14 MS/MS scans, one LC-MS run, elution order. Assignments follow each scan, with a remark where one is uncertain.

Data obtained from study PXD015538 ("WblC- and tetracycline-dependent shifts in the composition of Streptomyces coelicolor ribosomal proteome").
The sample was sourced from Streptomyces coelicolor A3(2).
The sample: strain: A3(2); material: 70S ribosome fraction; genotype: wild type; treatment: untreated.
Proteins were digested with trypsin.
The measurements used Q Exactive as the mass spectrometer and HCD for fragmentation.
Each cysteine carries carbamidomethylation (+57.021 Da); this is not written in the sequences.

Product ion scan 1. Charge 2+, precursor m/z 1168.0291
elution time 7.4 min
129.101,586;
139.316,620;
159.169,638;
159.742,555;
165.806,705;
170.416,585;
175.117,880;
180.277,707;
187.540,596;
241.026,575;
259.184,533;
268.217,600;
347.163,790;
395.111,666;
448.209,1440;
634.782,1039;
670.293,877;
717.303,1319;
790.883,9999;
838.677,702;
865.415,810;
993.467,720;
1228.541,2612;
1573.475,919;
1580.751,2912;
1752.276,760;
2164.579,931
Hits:
1. AVSSSPQHAQNPGQTQPGDSGER (confidence 90%)
Modifications: none
Share of listed intensity explained: 23%
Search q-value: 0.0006
Residues whose order the peaks leave open: A1-A9, P12-Q16, P17-D19, S20-E22
Assigned peaks: 175.117 (y1); 448.209 (y4); 717.303 (y7); 1228.541 (y12); 865.415 (b9); 993.467 (b10)

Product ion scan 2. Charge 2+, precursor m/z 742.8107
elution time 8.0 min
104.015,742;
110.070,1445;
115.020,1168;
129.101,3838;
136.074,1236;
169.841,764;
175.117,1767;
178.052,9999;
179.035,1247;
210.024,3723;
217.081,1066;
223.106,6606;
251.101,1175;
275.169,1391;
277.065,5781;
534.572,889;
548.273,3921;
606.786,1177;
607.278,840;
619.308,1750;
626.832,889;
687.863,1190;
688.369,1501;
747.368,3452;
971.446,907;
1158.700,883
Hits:
1. SYEDDQGAAGSAASR (confidence 90%)
Modifications: none
Share of listed intensity explained: 34%
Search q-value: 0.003
Residues whose order the peaks leave open: S1-Y2, E3-Q6, G7-A8, G10-S14
Assigned peaks: 175.117 (y1); 548.273 (y6); 619.308 (y7); 747.368 (y9); 251.101 (b2); 223.106 (a2); 136.074 (Y immonium)

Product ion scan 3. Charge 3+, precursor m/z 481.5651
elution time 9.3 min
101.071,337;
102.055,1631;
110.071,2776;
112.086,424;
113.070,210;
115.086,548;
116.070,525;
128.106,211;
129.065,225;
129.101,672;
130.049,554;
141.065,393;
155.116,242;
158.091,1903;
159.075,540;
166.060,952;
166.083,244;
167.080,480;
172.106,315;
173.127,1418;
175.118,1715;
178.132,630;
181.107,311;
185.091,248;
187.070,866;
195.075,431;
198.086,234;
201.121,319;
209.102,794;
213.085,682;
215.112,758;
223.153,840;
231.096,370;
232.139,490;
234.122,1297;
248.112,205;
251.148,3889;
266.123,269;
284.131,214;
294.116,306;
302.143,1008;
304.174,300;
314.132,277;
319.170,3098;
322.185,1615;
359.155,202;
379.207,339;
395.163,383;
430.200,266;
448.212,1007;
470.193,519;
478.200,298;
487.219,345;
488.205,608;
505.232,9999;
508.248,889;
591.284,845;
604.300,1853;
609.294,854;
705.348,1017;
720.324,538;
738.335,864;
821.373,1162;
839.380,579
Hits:
1. LHAGETETVGESGR (confidence 99%)
Modifications: none
Share of listed intensity explained: 83%
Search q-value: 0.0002
Residues whose order the peaks leave open: L1-H2
Assigned peaks: 175.118 (y1); 232.139 (y2); 319.170 (y3); 448.212 (y4); 505.232 (y5); 604.300 (y6); 705.348 (y7); 251.148 (b2); 322.185 (b3); 379.207 (b4); 508.248 (b5); 609.294 (b6); 738.335 (b7); 839.380 (b8); 158.091 (y1-NH3); 215.112 (y2-NH3); 302.143 (y3-NH3); 430.200 (y4-H2O); 487.219 (y5-H2O); 488.205 (y5-NH3); 304.174 (b3-H2O); 591.284 (b6-H2O); 720.324 (b7-H2O); 821.373 (b8-H2O); 223.153 (a2); 101.071 (internal AG-CO); 129.065 (internal AG); 159.075 (internal GE-CO); 173.127 (internal TV-CO); 181.107 (internal HA-CO); 187.070 (internal GE); 201.121 (internal TV); 209.102 (internal HA); 213.085 (internal ET-H2O); 231.096 (internal ET); 266.123 (internal HAG); 359.155 (internal AGET); 395.163 (internal HAGE); 102.055 (E immonium); 110.071 (H immonium); 112.086 (R-NH3 immonium)

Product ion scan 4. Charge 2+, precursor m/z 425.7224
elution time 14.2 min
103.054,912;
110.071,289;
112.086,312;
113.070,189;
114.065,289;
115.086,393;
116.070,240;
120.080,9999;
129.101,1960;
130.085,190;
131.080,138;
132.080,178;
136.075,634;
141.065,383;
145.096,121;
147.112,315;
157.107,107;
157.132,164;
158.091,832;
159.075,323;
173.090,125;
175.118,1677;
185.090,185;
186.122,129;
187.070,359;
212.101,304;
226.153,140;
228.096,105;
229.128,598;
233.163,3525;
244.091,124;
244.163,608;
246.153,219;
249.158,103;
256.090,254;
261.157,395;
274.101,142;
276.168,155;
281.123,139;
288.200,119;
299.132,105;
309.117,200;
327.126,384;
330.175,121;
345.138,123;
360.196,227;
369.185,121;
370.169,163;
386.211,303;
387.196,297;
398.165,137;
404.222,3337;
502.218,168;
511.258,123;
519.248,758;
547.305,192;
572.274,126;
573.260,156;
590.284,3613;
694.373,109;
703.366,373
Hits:
1. FIADGTAR (confidence 99%)
Modifications: none
Share of listed intensity explained: 75%
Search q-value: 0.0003
Residues whose order the peaks leave open: G5-T6
Assigned peaks: 175.118 (y1); 246.153 (y2); 404.222 (y4); 519.248 (y5); 590.284 (y6); 703.366 (y7); 261.157 (b2); 157.107 (y1-H2O); 158.091 (y1-NH3); 229.128 (y2-NH3); 330.175 (y3-NH3); 386.211 (y4-H2O); 387.196 (y4-NH3); 502.218 (y5-NH3); 572.274 (y6-H2O); 573.260 (y6-NH3); 233.163 (a2); 131.080 (internal GT-CO); 141.065 (internal GT-H2O); 145.096 (internal TA-CO); 159.075 (internal GT); 173.090 (internal TA); 187.070 (internal AD); 244.091 (internal ADG); 256.090 (internal DGT-H2O); 274.101 (internal DGT); 345.138 (internal ADGT); 112.086 (R-NH3 immonium); 120.080 (F immonium)

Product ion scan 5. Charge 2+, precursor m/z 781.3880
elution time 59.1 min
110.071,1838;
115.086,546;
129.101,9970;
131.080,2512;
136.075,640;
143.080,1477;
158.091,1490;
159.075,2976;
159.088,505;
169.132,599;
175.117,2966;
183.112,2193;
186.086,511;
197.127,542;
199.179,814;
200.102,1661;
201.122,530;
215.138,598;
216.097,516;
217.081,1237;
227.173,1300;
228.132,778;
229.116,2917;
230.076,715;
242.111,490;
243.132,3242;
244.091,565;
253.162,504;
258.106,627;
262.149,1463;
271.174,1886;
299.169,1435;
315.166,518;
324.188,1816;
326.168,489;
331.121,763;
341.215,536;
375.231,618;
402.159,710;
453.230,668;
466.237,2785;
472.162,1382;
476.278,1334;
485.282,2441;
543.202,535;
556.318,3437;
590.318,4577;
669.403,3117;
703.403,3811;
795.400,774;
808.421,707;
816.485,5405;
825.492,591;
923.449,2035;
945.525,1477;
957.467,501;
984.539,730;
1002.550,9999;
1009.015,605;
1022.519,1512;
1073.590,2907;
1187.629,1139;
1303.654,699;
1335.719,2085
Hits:
1. SATDNAGELINTLSR (confidence 99%)
Modifications: none
Share of listed intensity explained: 55%
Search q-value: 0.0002
Residues whose order the peaks leave open: S1-A2, T3-D4
Assigned peaks: 175.117 (y1); 262.149 (y2); 375.231 (y3); 476.278 (y4); 590.318 (y5); 703.403 (y6); 816.485 (y7); 945.525 (y8); 1002.550 (y9); 1073.590 (y10); 1187.629 (y11); 159.075 (b2); 158.091 (y1-NH3); 984.539 (y9-H2O); 242.111 (b3-H2O); 472.162 (b5-NH3); 543.202 (b6-NH3); 131.080 (a2); 183.112 (internal LS-H2O); 186.086 (internal NA); 197.127 (internal TL-H2O); 199.179 (internal LI-CO); 201.122 (internal LS); 215.138 (internal TL); 216.097 (internal NT); 217.081 (internal TD); 227.173 (internal LI); 228.132 (internal IN); 230.076 (internal DN); 243.132 (internal EL); 258.106 (internal AGE); 331.121 (internal TDN); 341.215 (internal LIN); 402.159 (internal ATDN)

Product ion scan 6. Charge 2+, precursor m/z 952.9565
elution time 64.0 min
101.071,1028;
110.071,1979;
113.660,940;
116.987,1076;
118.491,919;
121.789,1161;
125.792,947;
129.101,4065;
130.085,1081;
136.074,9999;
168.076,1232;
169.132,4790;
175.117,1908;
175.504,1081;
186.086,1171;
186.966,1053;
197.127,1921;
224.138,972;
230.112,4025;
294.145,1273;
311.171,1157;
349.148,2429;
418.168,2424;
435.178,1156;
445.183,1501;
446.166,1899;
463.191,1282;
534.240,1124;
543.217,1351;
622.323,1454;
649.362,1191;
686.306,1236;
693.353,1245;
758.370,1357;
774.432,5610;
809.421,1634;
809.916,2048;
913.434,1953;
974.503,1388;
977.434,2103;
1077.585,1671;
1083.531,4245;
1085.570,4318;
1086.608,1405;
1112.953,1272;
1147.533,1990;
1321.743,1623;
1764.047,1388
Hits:
1. QGYNPVVGIGYAYASAM(ox)K (confidence 90%)
Modifications: oxidation on M17
Share of listed intensity explained: 50%
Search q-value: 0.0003
Residues whose order the peaks leave open: Q1-G2, P5-V7, G8-I9, G10-A12, Y13-A16, M17-K18
Assigned peaks: 294.145 (y2); 686.306 (y6); 977.434 (y9); 1147.533 (y11); 186.086 (b2); 349.148 (b3); 463.191 (b4); 758.370 (b7); 129.101 (y1-H2O); 130.085 (y1-NH3); 693.353 (y7-CH4SO); 913.434 (y9-CH4SO); 1083.531 (y11-CH4SO); 168.076 (b2-H2O); 445.183 (b4-H2O); 446.166 (b4-NH3); 543.217 (b5-NH3); 101.071 (a1); 230.112 (internal ASA); 311.171 (internal NPV); 136.074 (Y immonium)

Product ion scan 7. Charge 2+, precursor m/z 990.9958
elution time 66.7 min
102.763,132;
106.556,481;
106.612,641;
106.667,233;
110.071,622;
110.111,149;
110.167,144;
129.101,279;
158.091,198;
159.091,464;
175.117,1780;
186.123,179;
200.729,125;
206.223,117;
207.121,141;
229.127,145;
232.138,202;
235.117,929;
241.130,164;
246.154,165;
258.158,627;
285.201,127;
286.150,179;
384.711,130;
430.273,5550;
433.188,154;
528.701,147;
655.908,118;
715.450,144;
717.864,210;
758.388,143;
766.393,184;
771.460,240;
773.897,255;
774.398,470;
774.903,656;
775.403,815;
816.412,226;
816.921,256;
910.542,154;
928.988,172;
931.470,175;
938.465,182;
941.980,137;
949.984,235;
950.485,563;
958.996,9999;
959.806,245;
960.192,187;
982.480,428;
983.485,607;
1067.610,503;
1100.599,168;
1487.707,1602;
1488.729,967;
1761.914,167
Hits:
1. WVM(ox)PHEEERLLDALAR (confidence 90%)
Modifications: oxidation on M3
Share of listed intensity explained: 70%
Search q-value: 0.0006
Residues whose order the peaks leave open: W1-V2, P4-R9, L10-D12, A13-L14
Assigned peaks: 175.117 (y1); 246.154 (y2); 430.273 (y4); 771.460 (y7); 774.903 (y13++); 286.150 (b2); 433.188 (b3); 158.091 (y1-NH3); 229.127 (y2-NH3); 910.542 (y8-NH3); 717.864 (y12-NH3++); 766.393 (y13-NH3++); 1487.707 (b12-CH4SO); 258.158 (a2); 958.996 (precursor-CH4SO++); 982.480 (precursor-NH3++); 110.071 (H immonium); 159.091 (W immonium); 775.403 (y13++ isotope)

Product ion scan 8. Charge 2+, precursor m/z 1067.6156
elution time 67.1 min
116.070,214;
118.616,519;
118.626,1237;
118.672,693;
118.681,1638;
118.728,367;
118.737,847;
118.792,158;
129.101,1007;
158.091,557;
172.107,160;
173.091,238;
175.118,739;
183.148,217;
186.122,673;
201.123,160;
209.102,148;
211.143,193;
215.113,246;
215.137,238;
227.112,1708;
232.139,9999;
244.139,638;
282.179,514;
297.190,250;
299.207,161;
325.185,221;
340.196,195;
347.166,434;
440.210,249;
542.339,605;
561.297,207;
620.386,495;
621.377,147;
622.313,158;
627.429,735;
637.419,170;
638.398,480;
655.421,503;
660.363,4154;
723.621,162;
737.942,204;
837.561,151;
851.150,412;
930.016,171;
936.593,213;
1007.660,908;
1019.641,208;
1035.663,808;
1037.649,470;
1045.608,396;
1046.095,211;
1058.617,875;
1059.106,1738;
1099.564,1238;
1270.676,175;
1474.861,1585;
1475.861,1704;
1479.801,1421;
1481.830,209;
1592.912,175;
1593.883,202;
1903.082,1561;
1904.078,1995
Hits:
1. SRIGKLPIAVPAGVDVTIDGR (confidence 99%)
Modifications: none
Share of listed intensity explained: 78%
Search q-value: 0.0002
Residues whose order the peaks leave open: S1-R2, I3-K5, P7-A9, P11-D15, T17-I18
Assigned peaks: 175.118 (y1); 232.139 (y2); 347.166 (y3); 561.297 (y5); 660.363 (y6); 1099.564 (y11); 1479.801 (y15); 1592.912 (y16); 244.139 (b2); 542.339 (b5); 655.421 (b6); 936.593 (b9); 1035.663 (b10); 1474.861 (b15); 737.942 (b15++); 1903.082 (b19); 158.091 (y1-NH3); 215.113 (y2-NH3); 227.112 (b2-NH3); 340.196 (b3-NH3); 637.419 (b6-H2O); 638.398 (b6-NH3); 627.429 (a6); 1007.660 (a10); 1058.617 (precursor-H2O++); 1059.106 (precursor-NH3++); 183.148 (internal LP-CO); 186.122 (internal GK); 201.123 (internal VT); 211.143 (internal LP); 215.137 (internal TI); 282.179 (internal PIA); 299.207 (internal IGK); 325.185 (internal VPAG); 440.210 (internal PAGVD); 1475.861 (b15 isotope); 1904.078 (b19 isotope)

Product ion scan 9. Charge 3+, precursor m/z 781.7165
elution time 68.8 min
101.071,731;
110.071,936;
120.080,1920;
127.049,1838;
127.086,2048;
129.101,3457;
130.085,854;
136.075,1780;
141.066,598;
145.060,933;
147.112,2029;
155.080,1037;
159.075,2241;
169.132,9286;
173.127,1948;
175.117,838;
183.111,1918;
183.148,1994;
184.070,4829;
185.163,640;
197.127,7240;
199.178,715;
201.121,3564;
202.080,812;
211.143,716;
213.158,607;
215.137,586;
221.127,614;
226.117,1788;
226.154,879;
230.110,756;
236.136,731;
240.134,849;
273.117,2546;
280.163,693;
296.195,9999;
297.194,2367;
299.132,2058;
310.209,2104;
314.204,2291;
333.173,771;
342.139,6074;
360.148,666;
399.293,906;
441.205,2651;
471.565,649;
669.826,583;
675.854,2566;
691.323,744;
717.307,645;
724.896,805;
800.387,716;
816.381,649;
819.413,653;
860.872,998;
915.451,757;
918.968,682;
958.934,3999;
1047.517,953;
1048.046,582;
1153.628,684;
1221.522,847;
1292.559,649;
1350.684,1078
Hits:
1. LSLIPVIEGEAGDDDKKDDADK (confidence 90%)
Modifications: none
Share of listed intensity explained: 35%
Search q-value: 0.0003
Residues whose order the peaks leave open: L1-S2, P5-V6, I7-E10, G12-D15, K17-D19, A20-D21
Assigned peaks: 147.112 (y1); 333.173 (y3); 691.323 (y6); 819.413 (y7); 1221.522 (y11); 1292.559 (y12); 860.872 (y16++); 958.934 (y18++); 201.121 (b2); 314.204 (b3); 129.101 (y1-H2O); 130.085 (y1-NH3); 273.117 (y5-H2O++); 183.111 (b2-H2O); 296.195 (b3-H2O); 173.127 (a2); 310.209 (internal IPV)

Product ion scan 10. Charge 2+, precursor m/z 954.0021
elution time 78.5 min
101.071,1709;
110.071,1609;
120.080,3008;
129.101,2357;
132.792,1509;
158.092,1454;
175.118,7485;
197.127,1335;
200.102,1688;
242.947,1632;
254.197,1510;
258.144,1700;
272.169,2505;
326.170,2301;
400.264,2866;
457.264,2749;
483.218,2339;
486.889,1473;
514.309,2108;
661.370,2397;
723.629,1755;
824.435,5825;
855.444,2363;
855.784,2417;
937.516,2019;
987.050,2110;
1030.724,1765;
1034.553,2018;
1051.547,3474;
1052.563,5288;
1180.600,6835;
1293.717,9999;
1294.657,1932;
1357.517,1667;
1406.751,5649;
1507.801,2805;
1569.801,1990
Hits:
1. EAAQTLLENLYFNPKR (confidence 99%)
Modifications: none
Share of listed intensity explained: 52%
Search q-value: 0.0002
Residues whose order the peaks leave open: E1-Q4, P14-K15
Assigned peaks: 175.118 (y1); 400.264 (y3); 514.309 (y4); 661.370 (y5); 824.435 (y6); 937.516 (y7); 1051.547 (y8); 1180.600 (y9); 1406.751 (y11); 1507.801 (y12); 158.092 (y1-NH3); 483.218 (b5-H2O); 200.102 (internal AQ); 457.264 (internal TLLE); 101.071 (Q immonium); 120.080 (F immonium)

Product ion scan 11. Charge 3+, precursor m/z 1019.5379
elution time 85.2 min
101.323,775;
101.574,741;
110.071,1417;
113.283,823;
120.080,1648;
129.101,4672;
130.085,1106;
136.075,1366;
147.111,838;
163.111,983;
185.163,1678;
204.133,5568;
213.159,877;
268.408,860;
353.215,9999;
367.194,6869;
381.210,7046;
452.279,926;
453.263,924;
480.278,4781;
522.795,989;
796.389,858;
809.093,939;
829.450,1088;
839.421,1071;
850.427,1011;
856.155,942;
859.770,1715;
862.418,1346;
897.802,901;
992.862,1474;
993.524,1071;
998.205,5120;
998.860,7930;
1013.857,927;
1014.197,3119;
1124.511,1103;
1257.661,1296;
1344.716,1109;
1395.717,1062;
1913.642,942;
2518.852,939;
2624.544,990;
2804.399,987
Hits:
1. (pyro)-QGLVVSDKM(ox)DKTVVVAVEDRVTHALYGK (confidence 60%)
2. something else (confidence 40%)
Assigned peaks: 147.111 (y1); 204.133 (y2); 367.194 (y3); 522.795 (y9++); 381.210 (b4); 480.278 (b5); 129.101 (y1-H2O); 130.085 (y1-NH3); 353.215 (a4); 998.205 (precursor-CH4SO+++); 1013.857 (precursor-NH3+++); 110.071 (H immonium); 136.075 (Y immonium); 1014.197 (precursor-NH3+++ isotope)

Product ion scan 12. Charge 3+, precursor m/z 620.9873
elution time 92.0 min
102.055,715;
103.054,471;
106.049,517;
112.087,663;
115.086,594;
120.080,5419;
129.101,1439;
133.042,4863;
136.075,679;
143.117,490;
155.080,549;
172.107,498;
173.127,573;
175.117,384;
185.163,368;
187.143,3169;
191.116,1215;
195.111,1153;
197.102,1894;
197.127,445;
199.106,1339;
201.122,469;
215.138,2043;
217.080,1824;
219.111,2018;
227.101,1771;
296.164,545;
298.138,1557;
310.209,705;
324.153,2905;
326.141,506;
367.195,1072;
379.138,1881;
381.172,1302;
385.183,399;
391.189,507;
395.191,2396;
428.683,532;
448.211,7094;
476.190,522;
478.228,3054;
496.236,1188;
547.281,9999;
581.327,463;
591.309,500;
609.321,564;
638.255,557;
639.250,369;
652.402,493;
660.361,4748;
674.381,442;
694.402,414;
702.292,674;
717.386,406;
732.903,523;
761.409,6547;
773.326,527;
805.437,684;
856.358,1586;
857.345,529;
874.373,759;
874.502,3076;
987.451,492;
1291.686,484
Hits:
1. FACPPEATLLTLVGRES (confidence 99%)
Modifications: only the fixed ones
Share of listed intensity explained: 77%
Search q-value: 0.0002
Residues whose order the peaks leave open: F1-A2, P5-E6, R15-E16
Assigned peaks: 106.049 (y1); 391.189 (y3); 448.211 (y4); 547.281 (y5); 660.361 (y6); 761.409 (y7); 874.502 (y8); 219.111 (b2); 379.138 (b3); 476.190 (b4); 702.292 (b6); 773.326 (b7); 874.373 (b8); 987.451 (b9); 217.080 (y2-H2O); 732.903 (y14-H2O++); 856.358 (b8-H2O); 191.116 (a2); 187.143 (internal TL-CO); 195.111 (internal PP); 197.127 (internal TL-H2O); 199.106 (internal PE-CO); 215.138 (internal TL); 227.101 (internal PE); 298.138 (internal PEA); 324.153 (internal PPE); 395.191 (internal PPEA); 496.236 (internal PPEAT); 609.321 (internal PPEATL); 102.055 (E immonium); 112.087 (R-NH3 immonium); 120.080 (F immonium); 133.042 (C(cam) immonium)

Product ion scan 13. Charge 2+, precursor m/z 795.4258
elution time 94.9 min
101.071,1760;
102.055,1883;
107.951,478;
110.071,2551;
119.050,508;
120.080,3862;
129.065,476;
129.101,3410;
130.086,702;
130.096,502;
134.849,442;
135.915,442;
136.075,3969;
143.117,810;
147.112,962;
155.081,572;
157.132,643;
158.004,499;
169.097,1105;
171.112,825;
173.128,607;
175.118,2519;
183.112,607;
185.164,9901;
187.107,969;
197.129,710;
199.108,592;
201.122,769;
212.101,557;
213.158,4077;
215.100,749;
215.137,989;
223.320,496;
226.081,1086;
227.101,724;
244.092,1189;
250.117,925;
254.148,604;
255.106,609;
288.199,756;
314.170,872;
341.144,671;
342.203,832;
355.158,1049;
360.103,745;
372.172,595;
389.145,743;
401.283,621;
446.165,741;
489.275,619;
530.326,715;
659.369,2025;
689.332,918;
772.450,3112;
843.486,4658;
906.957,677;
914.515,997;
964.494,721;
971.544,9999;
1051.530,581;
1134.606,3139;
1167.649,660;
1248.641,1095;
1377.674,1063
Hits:
1. LVENYGAALEEILR (confidence 99%)
Modifications: none
Share of listed intensity explained: 61%
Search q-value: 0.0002
Residues whose order the peaks leave open: L1-V2
Assigned peaks: 175.118 (y1); 288.199 (y2); 401.283 (y3); 530.326 (y4); 659.369 (y5); 772.450 (y6); 843.486 (y7); 914.515 (y8); 971.544 (y9); 1134.606 (y10); 1248.641 (y11); 1377.674 (y12); 213.158 (b2); 342.203 (b3); 185.164 (a2); 101.071 (internal GA-CO); 129.065 (internal GA); 226.081 (internal EN-H2O); 244.092 (internal EN); 314.170 (internal ALE); 372.172 (internal LEE); 102.055 (E immonium); 136.075 (Y immonium)

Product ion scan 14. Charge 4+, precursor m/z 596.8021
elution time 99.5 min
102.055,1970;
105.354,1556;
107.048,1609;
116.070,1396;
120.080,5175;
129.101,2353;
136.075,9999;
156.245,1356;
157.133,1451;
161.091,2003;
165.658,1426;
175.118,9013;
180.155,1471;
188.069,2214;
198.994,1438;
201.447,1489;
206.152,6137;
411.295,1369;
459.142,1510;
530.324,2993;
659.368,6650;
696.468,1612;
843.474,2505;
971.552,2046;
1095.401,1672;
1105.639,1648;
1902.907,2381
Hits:
1. TSFDDTKLVENYGAALEEILR (confidence 60%)
2. something else (confidence 40%)
Assigned peaks: 175.118 (y1); 530.324 (y4); 659.368 (y5); 971.552 (y9); 161.091 (a2); 102.055 (E immonium); 120.080 (F immonium); 136.075 (Y immonium)